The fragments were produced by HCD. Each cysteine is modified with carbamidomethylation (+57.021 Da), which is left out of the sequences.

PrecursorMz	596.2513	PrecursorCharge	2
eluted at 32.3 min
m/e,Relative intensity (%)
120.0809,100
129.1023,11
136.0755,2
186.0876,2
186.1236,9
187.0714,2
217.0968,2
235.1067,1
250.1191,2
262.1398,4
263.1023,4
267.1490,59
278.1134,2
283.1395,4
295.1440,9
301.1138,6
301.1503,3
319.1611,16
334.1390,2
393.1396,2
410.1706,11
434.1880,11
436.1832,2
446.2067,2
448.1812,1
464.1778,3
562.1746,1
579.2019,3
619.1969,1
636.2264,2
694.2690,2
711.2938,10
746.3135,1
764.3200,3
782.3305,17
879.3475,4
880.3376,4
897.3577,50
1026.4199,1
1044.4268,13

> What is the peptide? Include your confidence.
- FFDANYDGKD | secure, 99%

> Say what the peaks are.
262.1398 = y2 +KD, 319.1611 = y3 +G, 434.1880 = y4 +D, 711.2938 = y6 +NY, 782.3305 = y7 +A, 897.3577 = y8 +D, 1044.4268 = y9 +F, 295.1440 = b2 +FF, 410.1706 = b3 +D, 301.1503 = y3-H2O, 694.2690 = y6-NH3, 764.3200 = y7-H2O, 879.3475 = y8-H2O, 880.3376 = y8-NH3, 1026.4199 = y9-H2O, 267.1490 = a2, 186.0876 = int AN, 186.1236 = int GK, 187.0714 = int DA, 235.1067 = int FD-CO, 250.1191 = int NY-CO, 263.1023 = int FD, 278.1134 = int NY, 301.1138 = int DAN, 334.1390 = int FDA, 393.1396 = int NYD, 448.1812 = int FDAN, 464.1778 = int DANY, 120.0809 = imm(F), 136.0755 = imm(Y)

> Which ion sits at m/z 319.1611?
m/z: 319.1611 | Ion: y3 | Description: the last 3 residues (GKD), charge 1+

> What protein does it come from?
Microtubule-associated protein RP/EB family member 1 (MAPRE1, Q15691), residues 114 to 123 (not unique: other genes encoding it, 1).

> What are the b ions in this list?
b2 and b3.

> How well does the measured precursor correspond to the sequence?
Since the calculated m/z is 596.2513, the error works out to 0.0 ppm.